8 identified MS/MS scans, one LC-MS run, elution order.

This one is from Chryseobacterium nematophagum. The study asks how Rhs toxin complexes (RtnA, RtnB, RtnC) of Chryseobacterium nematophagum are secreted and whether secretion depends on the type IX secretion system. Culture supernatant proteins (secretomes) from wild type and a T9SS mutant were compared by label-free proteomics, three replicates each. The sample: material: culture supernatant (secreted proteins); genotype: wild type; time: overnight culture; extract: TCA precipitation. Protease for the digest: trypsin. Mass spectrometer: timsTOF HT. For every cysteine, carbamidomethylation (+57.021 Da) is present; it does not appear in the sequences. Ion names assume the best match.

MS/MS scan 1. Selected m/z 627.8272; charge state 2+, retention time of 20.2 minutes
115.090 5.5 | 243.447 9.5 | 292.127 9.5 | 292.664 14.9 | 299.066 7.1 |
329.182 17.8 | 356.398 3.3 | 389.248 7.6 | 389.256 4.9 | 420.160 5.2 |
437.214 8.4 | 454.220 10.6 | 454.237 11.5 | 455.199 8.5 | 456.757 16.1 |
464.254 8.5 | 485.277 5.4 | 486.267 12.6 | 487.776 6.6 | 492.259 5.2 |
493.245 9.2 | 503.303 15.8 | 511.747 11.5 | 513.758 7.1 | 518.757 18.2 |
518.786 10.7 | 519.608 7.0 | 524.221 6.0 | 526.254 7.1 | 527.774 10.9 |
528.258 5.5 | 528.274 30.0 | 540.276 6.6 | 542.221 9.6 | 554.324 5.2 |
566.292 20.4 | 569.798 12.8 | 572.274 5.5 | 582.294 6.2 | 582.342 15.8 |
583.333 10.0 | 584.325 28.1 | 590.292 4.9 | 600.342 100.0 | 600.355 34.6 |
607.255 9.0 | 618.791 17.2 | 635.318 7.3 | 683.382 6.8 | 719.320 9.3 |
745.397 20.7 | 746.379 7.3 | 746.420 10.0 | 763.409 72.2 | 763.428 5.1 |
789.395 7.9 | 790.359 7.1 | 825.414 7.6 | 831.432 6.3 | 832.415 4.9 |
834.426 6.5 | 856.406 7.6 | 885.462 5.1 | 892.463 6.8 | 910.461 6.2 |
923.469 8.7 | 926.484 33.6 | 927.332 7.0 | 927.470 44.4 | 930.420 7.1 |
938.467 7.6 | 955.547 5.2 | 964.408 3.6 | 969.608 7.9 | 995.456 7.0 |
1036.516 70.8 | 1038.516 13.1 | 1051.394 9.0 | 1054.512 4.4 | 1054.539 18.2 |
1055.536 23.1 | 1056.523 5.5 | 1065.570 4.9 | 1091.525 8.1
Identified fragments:
329.182,b3+
389.248,y3+
486.267,y4-NH3+
503.303,y4+
527.774,y8++
600.342,y5+
746.379,y6-NH3+
763.409,y6+
926.484,y7+
1054.539,y8+
1055.536,y8+ isotope
1091.525,b9-NH3+
Peptide call: SIQYYPNNKK, confident, 99%

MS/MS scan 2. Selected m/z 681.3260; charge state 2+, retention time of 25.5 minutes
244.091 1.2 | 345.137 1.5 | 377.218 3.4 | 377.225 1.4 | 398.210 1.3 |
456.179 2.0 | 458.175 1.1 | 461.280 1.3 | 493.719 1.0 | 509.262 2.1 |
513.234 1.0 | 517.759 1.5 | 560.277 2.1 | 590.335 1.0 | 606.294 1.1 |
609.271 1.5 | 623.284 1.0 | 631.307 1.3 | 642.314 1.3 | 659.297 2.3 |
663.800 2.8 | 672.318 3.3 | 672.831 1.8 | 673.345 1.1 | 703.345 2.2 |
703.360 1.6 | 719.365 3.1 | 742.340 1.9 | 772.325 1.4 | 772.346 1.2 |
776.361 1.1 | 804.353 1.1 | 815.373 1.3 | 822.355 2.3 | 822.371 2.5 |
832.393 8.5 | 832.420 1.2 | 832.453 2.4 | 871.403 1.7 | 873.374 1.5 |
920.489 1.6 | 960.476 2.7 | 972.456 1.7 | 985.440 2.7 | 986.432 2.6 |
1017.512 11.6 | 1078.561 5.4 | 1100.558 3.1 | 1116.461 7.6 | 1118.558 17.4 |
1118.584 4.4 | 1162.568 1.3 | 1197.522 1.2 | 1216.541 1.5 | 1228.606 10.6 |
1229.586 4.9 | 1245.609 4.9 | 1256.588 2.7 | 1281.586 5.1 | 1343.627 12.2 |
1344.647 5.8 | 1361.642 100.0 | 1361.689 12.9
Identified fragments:
244.091,b2+
345.137,b3+
377.218,y3+
458.175,YYM internal
509.262,y8++
513.234,b5-NH3+
659.297,b6+
672.318,prec-H2O++
703.345,y5+
804.353,b7-H2O+
815.373,y6-NH3+
822.355,b7+
832.393,y6+
960.476,y7+
985.440,b8+
1017.512,y8+
1100.558,y9-H2O+
1116.461,b9+
1118.558,y9+
1197.522,b10-H2O+
1228.606,y10-H2O+
1229.586,y10-NH3+
1361.642,prec+
Peptide call: DQTGKEYYMVK, confident, 99%

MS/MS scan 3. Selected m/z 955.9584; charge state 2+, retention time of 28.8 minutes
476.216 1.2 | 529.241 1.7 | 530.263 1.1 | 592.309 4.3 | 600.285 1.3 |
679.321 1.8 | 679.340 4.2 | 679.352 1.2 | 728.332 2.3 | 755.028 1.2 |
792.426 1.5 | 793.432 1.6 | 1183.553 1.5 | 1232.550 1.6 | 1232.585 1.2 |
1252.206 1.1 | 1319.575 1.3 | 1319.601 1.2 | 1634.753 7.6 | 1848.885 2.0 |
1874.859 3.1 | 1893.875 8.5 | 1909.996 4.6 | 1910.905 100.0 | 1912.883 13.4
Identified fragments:
529.241,b4+
592.309,y5+
600.285,b5+
679.340,y6+
728.332,b6+
792.426,y7+
1319.601,b11+
1634.753,y14+
1910.905,prec+
Peptide call: YLHDAQNNYISPYQGK, probable, 90%

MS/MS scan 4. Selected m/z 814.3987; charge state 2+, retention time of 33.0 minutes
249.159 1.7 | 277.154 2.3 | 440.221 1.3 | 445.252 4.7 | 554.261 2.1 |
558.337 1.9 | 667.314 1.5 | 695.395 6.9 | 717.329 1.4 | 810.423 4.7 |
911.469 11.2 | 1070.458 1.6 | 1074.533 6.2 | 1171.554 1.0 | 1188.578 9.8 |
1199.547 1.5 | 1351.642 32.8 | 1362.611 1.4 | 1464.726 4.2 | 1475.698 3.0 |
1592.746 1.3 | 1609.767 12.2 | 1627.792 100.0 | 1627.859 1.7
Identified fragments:
249.159,a2+
277.154,b2+
440.221,b3+
445.252,y4+
554.261,b4+
558.337,y5+
667.314,y11-H2O++
695.395,y6+
717.329,b5+
810.423,y7+
911.469,y8+
1070.458,b8+
1074.533,y9+
1171.554,y10-NH3+
1188.578,y10+
1351.642,y11+
1464.726,y12+
1627.792,prec+
Peptide call: YIYNYTDHLGNVR, confident, 99%

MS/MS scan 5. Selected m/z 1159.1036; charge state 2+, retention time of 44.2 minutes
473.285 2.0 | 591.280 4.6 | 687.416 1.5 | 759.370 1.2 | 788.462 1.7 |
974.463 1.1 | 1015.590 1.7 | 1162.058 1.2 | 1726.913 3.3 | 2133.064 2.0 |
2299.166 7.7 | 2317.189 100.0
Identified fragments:
473.285,y4+
591.280,b5+
687.416,y6+
759.370,b7+
788.462,y7+
974.463,b9+
1015.590,y9+
1726.913,y17+
2133.064,y20+
2317.189,prec+
Peptide call: IAYNEPATNGDGVNLTTIQGIR, probable, 90%

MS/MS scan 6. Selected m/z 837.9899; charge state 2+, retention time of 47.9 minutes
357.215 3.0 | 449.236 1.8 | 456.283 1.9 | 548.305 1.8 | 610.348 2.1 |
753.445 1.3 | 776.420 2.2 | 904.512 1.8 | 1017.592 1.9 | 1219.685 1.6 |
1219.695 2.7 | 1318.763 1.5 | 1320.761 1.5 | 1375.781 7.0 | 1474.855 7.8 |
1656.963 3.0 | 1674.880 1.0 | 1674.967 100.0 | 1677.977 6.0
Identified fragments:
357.215,b4+
449.236,y5+
456.283,b5+
548.305,y6+
610.348,y12++
753.445,b8-H2O+
776.420,y8+
904.512,y9+
1017.592,y10+
1219.685,y12+
1318.763,y13+
1375.781,y14+
1474.855,y15+
1674.967,prec+
Peptide call: SIVGVTTLKDIVSSAGK, confident, 99%

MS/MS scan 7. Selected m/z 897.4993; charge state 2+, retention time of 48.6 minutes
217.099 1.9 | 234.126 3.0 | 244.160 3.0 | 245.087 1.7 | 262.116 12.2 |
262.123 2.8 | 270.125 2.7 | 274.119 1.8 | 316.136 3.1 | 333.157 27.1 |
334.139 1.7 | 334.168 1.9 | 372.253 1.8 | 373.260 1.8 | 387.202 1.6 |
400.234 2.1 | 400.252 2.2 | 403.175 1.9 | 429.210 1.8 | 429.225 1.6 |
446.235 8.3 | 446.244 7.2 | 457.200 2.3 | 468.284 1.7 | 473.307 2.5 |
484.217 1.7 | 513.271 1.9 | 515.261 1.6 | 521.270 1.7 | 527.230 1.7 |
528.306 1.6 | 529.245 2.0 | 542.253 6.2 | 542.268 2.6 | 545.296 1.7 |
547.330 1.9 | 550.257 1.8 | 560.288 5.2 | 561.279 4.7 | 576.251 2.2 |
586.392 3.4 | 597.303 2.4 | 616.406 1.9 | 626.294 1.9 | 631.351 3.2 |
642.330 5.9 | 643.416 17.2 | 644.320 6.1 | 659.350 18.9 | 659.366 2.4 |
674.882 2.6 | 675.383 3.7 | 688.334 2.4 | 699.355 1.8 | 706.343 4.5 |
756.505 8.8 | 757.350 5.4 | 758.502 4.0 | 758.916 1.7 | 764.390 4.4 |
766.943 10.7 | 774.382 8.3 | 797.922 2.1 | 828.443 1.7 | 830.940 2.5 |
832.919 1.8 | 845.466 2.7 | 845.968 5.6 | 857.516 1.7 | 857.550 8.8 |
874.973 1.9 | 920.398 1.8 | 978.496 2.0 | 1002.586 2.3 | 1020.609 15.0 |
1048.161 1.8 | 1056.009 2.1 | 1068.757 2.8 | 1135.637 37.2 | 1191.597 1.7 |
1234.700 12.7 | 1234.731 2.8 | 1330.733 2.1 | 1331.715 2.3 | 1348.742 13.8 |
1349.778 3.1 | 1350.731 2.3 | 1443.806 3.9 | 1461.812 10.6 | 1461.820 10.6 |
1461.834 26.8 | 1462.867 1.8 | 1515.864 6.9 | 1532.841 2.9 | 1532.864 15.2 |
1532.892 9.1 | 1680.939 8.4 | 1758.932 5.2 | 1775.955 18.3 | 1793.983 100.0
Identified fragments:
234.126,a2+
245.087,b2-NH3+
262.116,b2+
333.157,b3+
372.253,y3+
429.210,b4-NH3+
446.244,b4+
473.307,y4+
542.268,b5-H2O+
560.288,b5+
586.392,y5+
642.330,b6-NH3+
643.416,y6+
659.350,b6+
674.882,y12++
675.383,y12++ isotope
756.505,y7+
757.350,b7-NH3+
766.943,y14++
774.382,b7+
857.550,y8+
920.398,b8-NH3+
1002.586,y9-H2O+
1020.609,y9+
1135.637,y10+
1234.700,y11+
1330.733,y12-H2O+
1331.715,y12-NH3+
1348.742,y12+
1443.806,y13-H2O+
1461.834,y13+
1515.864,y14-NH3+
1532.841,b14-H2O+
1532.864,y14+
1793.983,prec+
Peptide call: NFALNVDYTLGLTKPK, confident, 99%

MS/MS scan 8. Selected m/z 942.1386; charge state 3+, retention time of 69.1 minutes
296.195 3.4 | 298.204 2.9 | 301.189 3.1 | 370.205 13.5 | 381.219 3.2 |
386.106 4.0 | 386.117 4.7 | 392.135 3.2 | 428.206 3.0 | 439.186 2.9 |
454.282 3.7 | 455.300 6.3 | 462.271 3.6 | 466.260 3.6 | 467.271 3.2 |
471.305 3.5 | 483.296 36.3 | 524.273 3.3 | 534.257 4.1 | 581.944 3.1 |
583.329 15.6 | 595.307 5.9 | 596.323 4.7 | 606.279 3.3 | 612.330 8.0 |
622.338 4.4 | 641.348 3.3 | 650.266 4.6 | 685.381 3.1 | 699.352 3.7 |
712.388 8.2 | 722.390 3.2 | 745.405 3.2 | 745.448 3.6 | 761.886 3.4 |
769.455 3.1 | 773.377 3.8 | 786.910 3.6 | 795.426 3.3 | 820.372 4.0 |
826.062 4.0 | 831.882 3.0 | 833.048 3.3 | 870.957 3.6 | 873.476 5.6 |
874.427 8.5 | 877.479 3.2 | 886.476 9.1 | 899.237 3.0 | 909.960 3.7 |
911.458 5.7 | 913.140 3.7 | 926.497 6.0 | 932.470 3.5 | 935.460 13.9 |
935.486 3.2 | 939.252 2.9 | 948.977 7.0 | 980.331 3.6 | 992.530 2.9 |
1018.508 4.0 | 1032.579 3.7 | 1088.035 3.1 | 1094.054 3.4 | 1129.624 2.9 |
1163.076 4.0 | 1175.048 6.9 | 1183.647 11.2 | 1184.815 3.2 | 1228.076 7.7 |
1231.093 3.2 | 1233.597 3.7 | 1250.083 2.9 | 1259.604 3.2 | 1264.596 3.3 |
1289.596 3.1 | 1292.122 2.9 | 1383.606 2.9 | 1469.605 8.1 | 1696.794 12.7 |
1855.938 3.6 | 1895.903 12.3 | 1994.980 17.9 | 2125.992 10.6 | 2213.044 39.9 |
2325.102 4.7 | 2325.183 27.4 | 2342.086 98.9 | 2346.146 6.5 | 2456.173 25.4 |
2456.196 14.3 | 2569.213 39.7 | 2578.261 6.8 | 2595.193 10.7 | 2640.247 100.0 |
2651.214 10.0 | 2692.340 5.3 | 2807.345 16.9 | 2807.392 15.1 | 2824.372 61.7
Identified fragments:
370.205,b4+
455.300,a5+
466.260,b5-NH3+
483.296,b5+
595.307,b6-NH3+
612.330,b6+
745.405,y6+
911.458,b9-H2O+
1228.076,y21++
1469.605,y12+
1895.903,y16+
1994.980,y17+
2125.992,y18+
2213.044,y19+
2325.102,y20-NH3+
2342.086,y20+
2569.213,y22+
2640.247,y23+
2824.372,prec+
Peptide call: AIANIESMVTVIIDDDEYSFHLNSK, probable, 90%